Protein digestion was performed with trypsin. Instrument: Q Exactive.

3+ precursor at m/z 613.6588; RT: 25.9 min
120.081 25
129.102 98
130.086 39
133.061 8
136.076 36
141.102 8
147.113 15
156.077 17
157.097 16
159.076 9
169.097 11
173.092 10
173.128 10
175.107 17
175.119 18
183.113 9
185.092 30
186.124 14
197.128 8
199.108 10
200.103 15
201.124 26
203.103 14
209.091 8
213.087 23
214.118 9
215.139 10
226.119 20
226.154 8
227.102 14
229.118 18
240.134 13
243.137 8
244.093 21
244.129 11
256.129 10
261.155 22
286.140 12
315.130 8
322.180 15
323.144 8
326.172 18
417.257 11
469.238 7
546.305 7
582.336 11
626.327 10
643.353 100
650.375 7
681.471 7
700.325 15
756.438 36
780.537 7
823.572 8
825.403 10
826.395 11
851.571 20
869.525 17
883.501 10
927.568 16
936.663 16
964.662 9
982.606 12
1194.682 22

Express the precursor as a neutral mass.
Multiplying (m/z − 1.00728) by 3 gives a neutral mass of 1837.955 Da.

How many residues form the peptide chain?
16 residues.

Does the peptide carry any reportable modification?
No modifications to list.

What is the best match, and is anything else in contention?
TTAQDQPDLLLPENKR
ID confidence: 0.99

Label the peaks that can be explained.
y1	175.119
y3	417.257
y4	546.305
y5	643.353
y5 2+	322.180
y6	756.438
y7	869.525
y8	982.606
y10	1194.682
b2	203.103
y5-NH3	626.327
b2-H2O	185.092
b3-H2O	256.129
a2	175.107
internal AQD	315.130
internal PDL	326.172
internal PENK	469.238

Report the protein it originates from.
ATP-dependent 6-phosphofructokinase (AA0117_g11589, A0A177DWL8, Alternaria alternata), residues 387 to 402.

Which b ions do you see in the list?
b2.